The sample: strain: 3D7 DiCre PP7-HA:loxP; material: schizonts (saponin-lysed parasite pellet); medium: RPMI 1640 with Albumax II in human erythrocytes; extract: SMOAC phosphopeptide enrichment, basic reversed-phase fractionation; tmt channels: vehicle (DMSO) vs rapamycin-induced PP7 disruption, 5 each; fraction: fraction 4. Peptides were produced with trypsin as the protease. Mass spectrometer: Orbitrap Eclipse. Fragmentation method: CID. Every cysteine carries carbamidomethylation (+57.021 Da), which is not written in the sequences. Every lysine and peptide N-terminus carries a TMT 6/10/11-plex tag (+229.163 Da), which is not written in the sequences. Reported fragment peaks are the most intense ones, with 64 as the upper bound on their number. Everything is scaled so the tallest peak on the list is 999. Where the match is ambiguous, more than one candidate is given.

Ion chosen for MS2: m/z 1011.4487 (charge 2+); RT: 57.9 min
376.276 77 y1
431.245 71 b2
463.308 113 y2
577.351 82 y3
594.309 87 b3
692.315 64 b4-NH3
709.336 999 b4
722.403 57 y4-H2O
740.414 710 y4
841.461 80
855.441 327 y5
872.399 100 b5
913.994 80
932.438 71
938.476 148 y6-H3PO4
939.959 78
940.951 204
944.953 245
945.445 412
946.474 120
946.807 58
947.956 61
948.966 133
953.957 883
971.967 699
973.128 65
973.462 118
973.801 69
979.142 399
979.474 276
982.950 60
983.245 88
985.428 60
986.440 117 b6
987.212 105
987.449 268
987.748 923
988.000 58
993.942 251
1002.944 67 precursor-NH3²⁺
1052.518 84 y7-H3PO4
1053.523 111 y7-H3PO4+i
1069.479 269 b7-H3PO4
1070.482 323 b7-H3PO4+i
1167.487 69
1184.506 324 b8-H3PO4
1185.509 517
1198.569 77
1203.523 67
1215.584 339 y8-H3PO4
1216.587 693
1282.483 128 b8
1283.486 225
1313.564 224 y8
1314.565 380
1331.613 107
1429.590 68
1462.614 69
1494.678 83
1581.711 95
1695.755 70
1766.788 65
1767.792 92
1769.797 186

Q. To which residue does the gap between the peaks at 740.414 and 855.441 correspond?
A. The difference is 115.027, which corresponds to aspartate (D), residue mass 115.027.

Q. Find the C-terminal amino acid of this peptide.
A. Lysine (K)

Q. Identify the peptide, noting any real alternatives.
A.
1. NSYDYNT(ph)DYNSK (99%)

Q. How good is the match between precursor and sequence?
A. The computed m/z is 1011.4483; the error is therefore +0.4 ppm.

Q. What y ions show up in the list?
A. y1, y2, y3, y4, y5 and y8.

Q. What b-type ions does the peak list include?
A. b2, b3, b4, b5, b6 and b8.